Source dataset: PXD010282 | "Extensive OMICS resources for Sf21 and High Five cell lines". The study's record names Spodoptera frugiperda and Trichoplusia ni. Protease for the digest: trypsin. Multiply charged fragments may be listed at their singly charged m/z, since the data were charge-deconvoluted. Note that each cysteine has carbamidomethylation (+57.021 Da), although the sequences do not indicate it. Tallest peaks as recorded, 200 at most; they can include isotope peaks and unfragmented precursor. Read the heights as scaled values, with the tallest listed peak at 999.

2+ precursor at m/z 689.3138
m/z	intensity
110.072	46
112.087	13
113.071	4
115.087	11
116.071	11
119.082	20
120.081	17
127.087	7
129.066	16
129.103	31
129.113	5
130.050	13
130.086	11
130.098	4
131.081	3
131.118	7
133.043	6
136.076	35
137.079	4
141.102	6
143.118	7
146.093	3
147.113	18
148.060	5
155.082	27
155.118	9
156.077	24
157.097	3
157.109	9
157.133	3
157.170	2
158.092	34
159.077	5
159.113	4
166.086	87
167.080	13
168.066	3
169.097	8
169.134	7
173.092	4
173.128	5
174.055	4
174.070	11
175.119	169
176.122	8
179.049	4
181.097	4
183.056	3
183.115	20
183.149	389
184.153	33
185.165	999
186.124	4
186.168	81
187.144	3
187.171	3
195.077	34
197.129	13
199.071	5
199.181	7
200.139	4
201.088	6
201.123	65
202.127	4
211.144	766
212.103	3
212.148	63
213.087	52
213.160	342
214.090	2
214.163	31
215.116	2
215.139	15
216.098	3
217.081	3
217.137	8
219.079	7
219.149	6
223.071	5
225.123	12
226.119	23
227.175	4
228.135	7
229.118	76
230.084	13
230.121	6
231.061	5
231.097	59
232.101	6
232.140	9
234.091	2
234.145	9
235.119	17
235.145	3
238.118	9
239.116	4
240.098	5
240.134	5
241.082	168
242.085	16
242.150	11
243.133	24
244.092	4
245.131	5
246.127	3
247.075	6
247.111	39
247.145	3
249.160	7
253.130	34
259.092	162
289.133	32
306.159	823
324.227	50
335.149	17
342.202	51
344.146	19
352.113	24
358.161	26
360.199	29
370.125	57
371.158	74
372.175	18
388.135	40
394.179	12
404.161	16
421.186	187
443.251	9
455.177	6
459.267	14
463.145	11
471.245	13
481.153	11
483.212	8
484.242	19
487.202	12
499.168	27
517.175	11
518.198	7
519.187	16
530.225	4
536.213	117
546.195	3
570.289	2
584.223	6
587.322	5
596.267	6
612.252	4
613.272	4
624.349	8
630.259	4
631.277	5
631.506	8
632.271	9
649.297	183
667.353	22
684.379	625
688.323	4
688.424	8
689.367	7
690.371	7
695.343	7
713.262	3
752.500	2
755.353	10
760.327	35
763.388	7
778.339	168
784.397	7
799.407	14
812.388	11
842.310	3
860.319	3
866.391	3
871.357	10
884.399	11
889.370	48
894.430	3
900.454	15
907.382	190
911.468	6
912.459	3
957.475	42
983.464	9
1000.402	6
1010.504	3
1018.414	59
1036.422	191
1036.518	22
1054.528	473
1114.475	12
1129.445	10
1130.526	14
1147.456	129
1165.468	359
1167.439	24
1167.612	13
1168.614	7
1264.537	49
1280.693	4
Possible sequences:
- LVEEEELDDMR: firm
Modified residues: none
Calculated mass: 1376.6130 Da
Share of listed intensity explained: 57%
Cleavages seen: 10 of 10
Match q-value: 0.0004
Peak identities:
R-NH3 immonium	112.087
R immonium	129.113
y1-H2O	157.109
y1-NH3	158.092
y1	175.119
y1 iso1	176.122
a2	185.165
a2 iso1	186.168
a2 iso2	187.171
internal-VE-CO	201.123
internal-VE-CO iso1	202.127
b2	213.160
b2 iso1	214.163
internal-EL-CO	215.139
internal-DM-CO	219.079
internal-EL-H2O	225.123
internal-VE	229.118
internal-VE iso1	230.121
internal-DD	231.061
internal-EE-CO	231.097
internal-EE-CO iso1	232.101
internal-EE-H2O	241.082
internal-EE-H2O iso1	242.085
internal-EL	243.133
internal-DM	247.075
internal-EE	259.092
y2-NH3	289.133
y2	306.159
b3	342.202
internal-LDD	344.146
internal-VEE	358.161
internal-EEE-H2O	370.125
internal-EEL	372.175
internal-EEE	388.135
y3-NH3	404.161
y3	421.186
a4	443.251
b4	471.245
internal-VEEE	487.202
internal-EEEE	517.175
y4-H2O	518.198
y4-NH3	519.187
y4	536.213
y5-NH3	632.271
y5	649.297
y6-H2O	760.327
y6	778.339
y7-H2O	889.370
y7	907.382
y8-H2O	1018.414
y8	1036.422
y9-H2O	1147.456
y9	1165.468
y10	1264.537